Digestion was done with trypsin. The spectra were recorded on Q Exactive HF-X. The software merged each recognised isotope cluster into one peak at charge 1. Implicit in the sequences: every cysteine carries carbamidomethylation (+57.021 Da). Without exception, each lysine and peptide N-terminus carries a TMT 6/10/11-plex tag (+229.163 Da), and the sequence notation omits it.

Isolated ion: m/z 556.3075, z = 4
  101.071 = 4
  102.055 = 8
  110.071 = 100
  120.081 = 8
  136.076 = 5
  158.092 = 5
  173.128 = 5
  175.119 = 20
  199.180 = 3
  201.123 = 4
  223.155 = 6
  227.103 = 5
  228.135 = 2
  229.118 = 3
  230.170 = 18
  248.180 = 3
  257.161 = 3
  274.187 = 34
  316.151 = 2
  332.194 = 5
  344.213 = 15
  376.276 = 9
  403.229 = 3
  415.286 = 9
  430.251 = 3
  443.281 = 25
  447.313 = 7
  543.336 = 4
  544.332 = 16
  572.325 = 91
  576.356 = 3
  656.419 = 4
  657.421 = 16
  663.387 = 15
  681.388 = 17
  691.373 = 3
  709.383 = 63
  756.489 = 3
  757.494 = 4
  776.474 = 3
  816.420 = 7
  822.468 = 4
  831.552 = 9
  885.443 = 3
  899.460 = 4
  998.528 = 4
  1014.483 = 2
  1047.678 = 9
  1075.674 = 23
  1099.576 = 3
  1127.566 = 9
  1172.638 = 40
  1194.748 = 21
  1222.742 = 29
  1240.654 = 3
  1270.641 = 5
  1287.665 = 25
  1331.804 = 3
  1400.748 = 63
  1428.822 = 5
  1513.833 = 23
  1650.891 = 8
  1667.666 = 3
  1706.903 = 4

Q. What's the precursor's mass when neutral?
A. 2221.201 Da, found by subtracting 1.00728 from the m/z and multiplying the difference by 4.

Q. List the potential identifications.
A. NVEHIIDSLRNEGIEVR
How sure: 99%

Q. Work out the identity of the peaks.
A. 102.06 immonium E | 110.07 immonium H | 158.09 y1-NH3 | 173.13 internal SL-CO | 175.12 y1 | 201.12 internal SL | 229.12 internal VE | 230.17 intact tag | 257.16 y2-NH3 | 274.19 y2 | 316.15 internal IDS | 344.21 b1 | 403.23 y3 | 415.29 a2 | 443.28 b2 | 544.33 a3 | 572.33 b3 | 681.39 a4 | 691.37 b4-H2O | 709.38 b4 | 816.42 y7 | 822.47 b5 | 1172.64 y10 | 1270.64 y11-NH3 | 1287.67 y11 | 1400.75 y12 | 1513.83 y13 | 1650.89 y14 | 1706.90 b13

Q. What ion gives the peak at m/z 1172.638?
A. You are looking at y10 at m/z 1172.638, which corresponds to the last 10 residues (SLRNEGIEVR), charge 1+.

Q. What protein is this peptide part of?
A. NAD kinase 2, mitochondrial (NADK2, Q4G0N4), residues 121 to 137.

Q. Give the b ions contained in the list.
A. b1, b2, b3, b4, b5 and b13.

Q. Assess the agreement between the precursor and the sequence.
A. The computed m/z is 556.3077; the error is therefore -0.4 ppm.